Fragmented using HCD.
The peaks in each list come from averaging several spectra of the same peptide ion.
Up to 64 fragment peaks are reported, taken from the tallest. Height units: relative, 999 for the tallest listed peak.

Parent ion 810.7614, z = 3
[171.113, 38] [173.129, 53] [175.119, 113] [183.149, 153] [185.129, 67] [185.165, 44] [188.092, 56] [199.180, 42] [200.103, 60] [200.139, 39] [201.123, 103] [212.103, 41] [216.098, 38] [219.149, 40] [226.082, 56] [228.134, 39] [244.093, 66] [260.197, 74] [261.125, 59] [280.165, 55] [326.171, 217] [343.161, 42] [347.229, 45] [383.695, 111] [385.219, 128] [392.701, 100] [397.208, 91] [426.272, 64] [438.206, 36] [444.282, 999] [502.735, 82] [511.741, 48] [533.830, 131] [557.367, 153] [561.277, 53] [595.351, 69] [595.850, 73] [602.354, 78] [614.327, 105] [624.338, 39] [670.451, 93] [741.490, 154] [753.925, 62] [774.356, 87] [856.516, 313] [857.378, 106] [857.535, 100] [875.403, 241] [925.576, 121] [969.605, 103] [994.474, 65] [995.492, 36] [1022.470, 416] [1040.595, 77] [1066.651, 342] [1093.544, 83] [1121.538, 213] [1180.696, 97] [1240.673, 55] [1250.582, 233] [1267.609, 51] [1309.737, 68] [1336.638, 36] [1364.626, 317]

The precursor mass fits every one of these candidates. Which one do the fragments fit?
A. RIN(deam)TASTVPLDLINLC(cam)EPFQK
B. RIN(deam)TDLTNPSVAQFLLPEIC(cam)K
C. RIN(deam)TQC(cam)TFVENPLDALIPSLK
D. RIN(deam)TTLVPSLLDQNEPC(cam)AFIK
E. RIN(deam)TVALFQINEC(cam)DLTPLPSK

C, which is RIN(deam)TQC(cam)TFVENPLDALIPSLK.

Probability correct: 99%
Interpreted peaks:
260.197: y2+
347.229: y3+
444.282: y4+
557.367: y5+
670.451: y6+
741.490: y7+
856.516: y8+
969.605: y9+
1066.651: y10+
533.830: y10++
1180.696: y11+
1309.737: y12+
385.219: b3+
614.327: b5+
774.356: b6+
875.403: b7+
438.206: b7++
1022.470: b8+
511.741: b8++
1121.538: b9+
561.277: b9++
1250.582: b10+
1364.626: b11+
426.272: y4-H2O+
502.735: b8-H2O++
994.474: a8+
1093.544: a9+
1336.638: a11+
173.129: int SL-CO
185.129: int AL
201.123: int SL
212.103: int NP
216.098: int EN-CO
226.082: int EN-H2O
244.093: int EN
326.171: int PLD
343.161: int VEN
397.208: int PLDA
995.492: a8+ iso1